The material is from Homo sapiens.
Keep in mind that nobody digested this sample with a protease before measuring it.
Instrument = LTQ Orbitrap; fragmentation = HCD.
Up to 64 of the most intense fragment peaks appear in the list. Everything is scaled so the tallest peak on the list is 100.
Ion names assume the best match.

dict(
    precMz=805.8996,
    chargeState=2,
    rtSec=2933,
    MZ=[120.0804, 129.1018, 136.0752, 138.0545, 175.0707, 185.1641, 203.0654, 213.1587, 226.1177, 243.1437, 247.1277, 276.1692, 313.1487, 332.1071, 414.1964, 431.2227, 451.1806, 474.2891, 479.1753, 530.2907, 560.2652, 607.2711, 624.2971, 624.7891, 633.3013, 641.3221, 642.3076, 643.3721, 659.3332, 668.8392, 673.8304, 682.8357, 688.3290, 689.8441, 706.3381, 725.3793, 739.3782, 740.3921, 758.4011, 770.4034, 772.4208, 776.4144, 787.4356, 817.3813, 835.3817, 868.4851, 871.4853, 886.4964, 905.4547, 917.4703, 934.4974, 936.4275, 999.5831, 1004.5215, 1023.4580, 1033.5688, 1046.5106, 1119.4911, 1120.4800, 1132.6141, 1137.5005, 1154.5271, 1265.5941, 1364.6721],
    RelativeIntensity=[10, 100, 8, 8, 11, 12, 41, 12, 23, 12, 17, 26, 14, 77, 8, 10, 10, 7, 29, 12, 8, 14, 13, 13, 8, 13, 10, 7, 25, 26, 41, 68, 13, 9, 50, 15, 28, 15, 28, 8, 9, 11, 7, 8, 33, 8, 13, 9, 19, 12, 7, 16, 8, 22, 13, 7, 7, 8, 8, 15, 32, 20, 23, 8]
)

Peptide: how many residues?
14 residues.

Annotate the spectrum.
m/z 120.0804: imm. F
m/z 175.0707: a2
m/z 185.1641: internal VL-CO
m/z 203.0654: b2
m/z 213.1587: internal VL
m/z 243.1437: internal NK
m/z 247.1277: y2
m/z 276.1692: internal FK
m/z 332.1071: b3
m/z 431.2227: internal TSNK
m/z 451.1806: a4
m/z 474.2891: y4
m/z 479.1753: b4
m/z 607.2711: b5
m/z 624.2971: b11-H2O^2
m/z 624.7891: b11-NH3^2
m/z 633.3013: b11^2
m/z 673.8304: b12-H2O^2
m/z 682.8357: b12^2
m/z 688.3290: b6-H2O
m/z 706.3381: b6
m/z 739.3782: b13^2
m/z 758.4011: y7-H2O
m/z 776.4144: y7
m/z 835.3817: b7
m/z 905.4547: y8
m/z 936.4275: b8
m/z 1004.5215: y9
m/z 1023.4580: b9
m/z 1119.4911: b10-H2O
m/z 1120.4800: b10-NH3
m/z 1132.6141: y10
m/z 1137.5005: b10
m/z 1265.5941: b11
m/z 1364.6721: b12

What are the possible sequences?
SDEFKVETSNKVLD
Est. probability: 0.99

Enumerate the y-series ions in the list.
y2, y4, y7, y8, y9 and y10.

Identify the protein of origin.
Disintegrin and metalloproteinase domain-containing protein 10 (ADAM10, O14672), residues 83 to 96.

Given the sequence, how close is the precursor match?
The deviation from the calculated m/z of 805.8990 is +0.7 ppm.